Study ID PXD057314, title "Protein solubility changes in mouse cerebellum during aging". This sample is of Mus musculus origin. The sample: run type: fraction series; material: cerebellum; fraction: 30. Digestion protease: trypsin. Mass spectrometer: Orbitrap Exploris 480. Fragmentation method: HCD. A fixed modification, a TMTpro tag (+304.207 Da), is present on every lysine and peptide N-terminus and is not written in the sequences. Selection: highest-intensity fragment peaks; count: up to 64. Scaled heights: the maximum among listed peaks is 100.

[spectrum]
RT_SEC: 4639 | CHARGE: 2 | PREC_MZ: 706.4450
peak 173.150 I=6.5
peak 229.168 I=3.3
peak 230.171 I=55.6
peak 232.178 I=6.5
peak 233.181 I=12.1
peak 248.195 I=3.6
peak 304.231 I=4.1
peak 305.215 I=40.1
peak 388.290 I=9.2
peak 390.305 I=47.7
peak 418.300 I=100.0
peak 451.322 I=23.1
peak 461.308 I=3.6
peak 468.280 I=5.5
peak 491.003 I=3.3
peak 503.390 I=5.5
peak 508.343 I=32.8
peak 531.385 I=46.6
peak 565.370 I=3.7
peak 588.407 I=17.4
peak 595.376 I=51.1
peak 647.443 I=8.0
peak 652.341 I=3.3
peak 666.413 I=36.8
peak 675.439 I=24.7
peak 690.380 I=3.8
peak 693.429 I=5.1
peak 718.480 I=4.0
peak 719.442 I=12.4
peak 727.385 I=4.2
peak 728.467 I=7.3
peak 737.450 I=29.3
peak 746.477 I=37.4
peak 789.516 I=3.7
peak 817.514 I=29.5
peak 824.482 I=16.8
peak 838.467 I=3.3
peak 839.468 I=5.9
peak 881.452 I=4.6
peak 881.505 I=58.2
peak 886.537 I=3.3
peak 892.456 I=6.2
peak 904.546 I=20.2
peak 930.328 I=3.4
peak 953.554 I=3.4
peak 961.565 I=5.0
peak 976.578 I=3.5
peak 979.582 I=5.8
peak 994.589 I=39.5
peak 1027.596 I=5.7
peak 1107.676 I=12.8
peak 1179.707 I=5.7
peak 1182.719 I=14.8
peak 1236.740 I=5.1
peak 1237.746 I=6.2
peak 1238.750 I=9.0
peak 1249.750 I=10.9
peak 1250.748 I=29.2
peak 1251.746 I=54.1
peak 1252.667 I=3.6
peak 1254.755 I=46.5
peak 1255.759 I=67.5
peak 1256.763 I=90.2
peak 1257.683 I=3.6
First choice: LLGSAASGK
Est. probability: 99%
Mods: only the fixed ones | Chemical formula: C50[13C]14H112N12[15N]4O18 | Monoisotopic mass: 1410.8692 Da | Backbone bonds with an ion: 8 of 8 | Protein's organism: Mus musculus | Observed mass: 1410.875 Da
Interpreted peaks: 305.22 whole tag; 390.31 a1; 418.30 b1; 451.32 y1; 503.39 a2; 508.34 y2; 531.39 b2; 588.41 b3; 595.38 y3; 647.44 a4; 666.41 y4; 675.44 b4; 718.48 a5; 719.44 y5-H2O; 728.47 b5-H2O; 737.45 y5; 746.48 b5; 789.52 a6; 817.51 b6; 824.48 y6; 881.51 y7; 886.54 b7-H2O; 904.55 b7; 961.57 b8; 976.58 y8-H2O; 994.59 y8